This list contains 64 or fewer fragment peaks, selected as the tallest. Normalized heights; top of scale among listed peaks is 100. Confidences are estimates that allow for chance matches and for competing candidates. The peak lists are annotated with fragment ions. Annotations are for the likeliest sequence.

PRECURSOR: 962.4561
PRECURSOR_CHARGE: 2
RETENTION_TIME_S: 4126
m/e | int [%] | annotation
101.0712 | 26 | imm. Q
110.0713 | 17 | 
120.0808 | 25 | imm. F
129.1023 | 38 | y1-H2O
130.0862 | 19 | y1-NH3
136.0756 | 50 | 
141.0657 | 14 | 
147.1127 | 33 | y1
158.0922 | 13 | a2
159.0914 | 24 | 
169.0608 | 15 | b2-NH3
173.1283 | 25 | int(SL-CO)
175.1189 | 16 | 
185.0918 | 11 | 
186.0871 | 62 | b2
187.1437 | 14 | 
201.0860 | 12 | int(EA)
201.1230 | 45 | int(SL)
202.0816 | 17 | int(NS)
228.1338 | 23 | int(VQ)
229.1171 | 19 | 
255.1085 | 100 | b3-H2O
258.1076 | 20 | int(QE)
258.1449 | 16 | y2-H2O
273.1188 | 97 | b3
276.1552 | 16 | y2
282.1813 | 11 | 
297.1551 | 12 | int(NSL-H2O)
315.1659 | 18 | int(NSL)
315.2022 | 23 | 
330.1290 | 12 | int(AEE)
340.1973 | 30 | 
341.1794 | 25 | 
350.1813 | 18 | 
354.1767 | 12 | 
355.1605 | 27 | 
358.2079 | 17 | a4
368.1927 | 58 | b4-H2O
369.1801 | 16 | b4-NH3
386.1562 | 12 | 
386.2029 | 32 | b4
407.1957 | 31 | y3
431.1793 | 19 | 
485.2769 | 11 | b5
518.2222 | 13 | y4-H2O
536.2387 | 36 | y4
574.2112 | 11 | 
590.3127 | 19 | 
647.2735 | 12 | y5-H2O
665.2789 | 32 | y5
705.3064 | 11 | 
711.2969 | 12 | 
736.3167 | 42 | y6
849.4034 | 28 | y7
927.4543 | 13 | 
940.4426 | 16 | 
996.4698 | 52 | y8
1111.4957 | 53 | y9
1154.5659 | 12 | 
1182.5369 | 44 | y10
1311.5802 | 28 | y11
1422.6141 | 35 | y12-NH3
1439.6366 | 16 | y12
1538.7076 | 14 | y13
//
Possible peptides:
- ANSLVQEAN(+0.98)FLAEEMEK (0.99)
Modifications: deamidation on N9; Elemental formula: C82H130N20O31S; Monoisotopic mass: 1922.8932 Da; Precursor error: +2.3 ppm; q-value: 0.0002; Observed mass: 1922.898 Da; Stretches of unproven order: A1-N2

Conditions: Derived from Drosophila melanogaster. Protein cleavage by trypsin. For these measurements the instrument was Q Exactive and fragmentation was done by HCD.